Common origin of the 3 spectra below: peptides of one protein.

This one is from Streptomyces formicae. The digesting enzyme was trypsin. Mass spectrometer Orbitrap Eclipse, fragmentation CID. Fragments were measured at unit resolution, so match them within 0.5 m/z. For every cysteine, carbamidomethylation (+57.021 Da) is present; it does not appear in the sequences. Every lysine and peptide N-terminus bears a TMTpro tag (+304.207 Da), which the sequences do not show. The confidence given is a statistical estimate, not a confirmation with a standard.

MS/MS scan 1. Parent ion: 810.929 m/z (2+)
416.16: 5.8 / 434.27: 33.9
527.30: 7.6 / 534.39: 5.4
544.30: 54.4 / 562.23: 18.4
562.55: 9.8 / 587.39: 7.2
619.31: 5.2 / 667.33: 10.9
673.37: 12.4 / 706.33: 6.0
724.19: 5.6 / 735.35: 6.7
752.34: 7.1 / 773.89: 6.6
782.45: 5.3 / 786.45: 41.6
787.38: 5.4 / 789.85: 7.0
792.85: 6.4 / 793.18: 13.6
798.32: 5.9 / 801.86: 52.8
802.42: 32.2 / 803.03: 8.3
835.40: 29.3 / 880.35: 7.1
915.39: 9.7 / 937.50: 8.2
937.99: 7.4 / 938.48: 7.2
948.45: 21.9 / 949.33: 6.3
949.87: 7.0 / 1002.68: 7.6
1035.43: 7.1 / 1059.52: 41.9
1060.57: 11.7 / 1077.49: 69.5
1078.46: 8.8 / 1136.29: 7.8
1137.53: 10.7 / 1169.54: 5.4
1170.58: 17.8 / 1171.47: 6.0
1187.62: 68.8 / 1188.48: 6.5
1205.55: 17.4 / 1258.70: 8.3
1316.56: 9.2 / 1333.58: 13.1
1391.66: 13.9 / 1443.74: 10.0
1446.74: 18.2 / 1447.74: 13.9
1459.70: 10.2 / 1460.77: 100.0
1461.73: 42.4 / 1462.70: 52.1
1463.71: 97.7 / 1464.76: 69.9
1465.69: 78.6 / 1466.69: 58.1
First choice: EQGSELEQQLR
Confidence in the match: very strong
Fragment ions:
416.16 y(3)
434.27 b(1)
527.30 y(4)-NH3
534.39 a(2)
544.30 y(4)
562.23 b(2)
619.31 b(3)
673.37 y(5)
706.33 b(4)
786.45 y(6)
787.38 y(6) 13C
801.86 p-H2O(2+)
835.40 b(5)
915.39 y(7)
948.45 b(6)
949.33 b(6) 13C
1059.52 y(9)
1060.57 y(9) 13C
1077.49 b(7)
1078.46 b(7) 13C
1169.54 y(10)-H2O
1170.58 y(10)-NH3
1171.47 y(10)-NH3 13C
1187.62 y(10)
1205.55 b(8)
1316.56 b(9)-NH3
1333.58 b(9)
1446.74 b(10)
1447.74 b(10) 13C

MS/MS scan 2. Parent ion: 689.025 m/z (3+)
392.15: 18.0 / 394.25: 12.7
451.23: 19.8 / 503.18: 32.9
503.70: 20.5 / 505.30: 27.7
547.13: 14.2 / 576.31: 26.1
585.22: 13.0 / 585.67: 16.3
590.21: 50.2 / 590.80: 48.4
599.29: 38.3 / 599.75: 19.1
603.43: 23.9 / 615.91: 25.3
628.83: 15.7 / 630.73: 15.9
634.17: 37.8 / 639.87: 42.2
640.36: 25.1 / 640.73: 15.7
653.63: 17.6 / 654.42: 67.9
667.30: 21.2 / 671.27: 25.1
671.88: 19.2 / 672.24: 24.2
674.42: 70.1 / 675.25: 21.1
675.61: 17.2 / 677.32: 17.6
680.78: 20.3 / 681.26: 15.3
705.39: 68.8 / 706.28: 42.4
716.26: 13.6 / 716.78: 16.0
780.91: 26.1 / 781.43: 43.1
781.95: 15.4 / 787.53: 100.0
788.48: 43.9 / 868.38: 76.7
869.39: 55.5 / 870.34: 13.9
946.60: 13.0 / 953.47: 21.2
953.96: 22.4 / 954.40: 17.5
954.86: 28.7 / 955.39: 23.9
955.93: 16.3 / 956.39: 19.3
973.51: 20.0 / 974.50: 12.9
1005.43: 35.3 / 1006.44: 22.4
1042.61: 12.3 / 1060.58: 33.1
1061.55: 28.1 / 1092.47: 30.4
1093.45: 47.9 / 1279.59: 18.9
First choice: NLAAIWSHYAELGCR
Confidence in the match: very strong
Fragment ions:
392.15 y(3)
503.18 y(8)(2+)
505.30 y(4)
599.29 b(8)(2+)
603.43 b(3)
634.17 y(5)
639.87 y(10)(2+)
671.88 b(9)-H2O(2+)
674.42 b(4)
675.25 b(4) 13C
680.78 b(9)(2+)
705.39 y(6)
716.26 b(10)(2+)
780.91 b(11)(2+)
787.53 b(5)
788.48 b(5) 13C
868.38 y(7)
973.51 b(6)
974.50 b(6) 13C
1005.43 y(8)
1006.44 y(8) 13C
1042.61 b(7)-H2O
1060.58 b(7)
1061.55 b(7) 13C
1092.47 y(9)

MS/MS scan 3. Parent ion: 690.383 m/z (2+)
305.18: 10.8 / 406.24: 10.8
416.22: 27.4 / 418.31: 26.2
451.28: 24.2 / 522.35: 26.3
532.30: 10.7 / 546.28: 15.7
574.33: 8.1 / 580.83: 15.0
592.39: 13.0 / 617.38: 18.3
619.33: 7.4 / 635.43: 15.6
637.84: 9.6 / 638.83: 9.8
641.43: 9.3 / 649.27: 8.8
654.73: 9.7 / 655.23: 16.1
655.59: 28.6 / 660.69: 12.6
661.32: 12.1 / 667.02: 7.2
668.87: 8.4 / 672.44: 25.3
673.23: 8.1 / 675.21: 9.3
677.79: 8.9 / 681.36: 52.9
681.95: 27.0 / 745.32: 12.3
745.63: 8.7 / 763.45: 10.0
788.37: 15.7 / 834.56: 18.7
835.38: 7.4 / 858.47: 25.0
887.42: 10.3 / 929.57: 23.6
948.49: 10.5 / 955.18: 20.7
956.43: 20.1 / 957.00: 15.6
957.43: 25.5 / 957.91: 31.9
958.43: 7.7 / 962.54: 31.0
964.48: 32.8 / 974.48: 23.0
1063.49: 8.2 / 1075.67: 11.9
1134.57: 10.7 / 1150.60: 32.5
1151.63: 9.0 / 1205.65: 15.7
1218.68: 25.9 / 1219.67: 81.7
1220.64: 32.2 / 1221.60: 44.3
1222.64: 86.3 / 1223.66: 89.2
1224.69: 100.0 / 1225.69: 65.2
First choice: TSVGWEVAAR
Confidence in the match: very strong
Fragment ions:
406.24 b(1)
416.22 y(4)
574.33 b(3)-H2O
592.39 b(3)
649.27 b(4)
681.36 p-H2O(2+)
788.37 y(7)
887.42 y(8)
957.43 y(9)-NH3
964.48 b(6)
974.48 y(9)
1063.49 b(7)
1134.57 b(8)
1205.65 b(9)

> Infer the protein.
Uncharacterized protein (KY5_6839c, A0A291QK02).

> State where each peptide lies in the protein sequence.
TSVGWEVAAR (23-32), NLAAIWSHYAELGCR (68-82), EQGSELEQQLR (129-139).

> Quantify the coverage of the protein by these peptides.
A total of 36 of 185 residues (19%).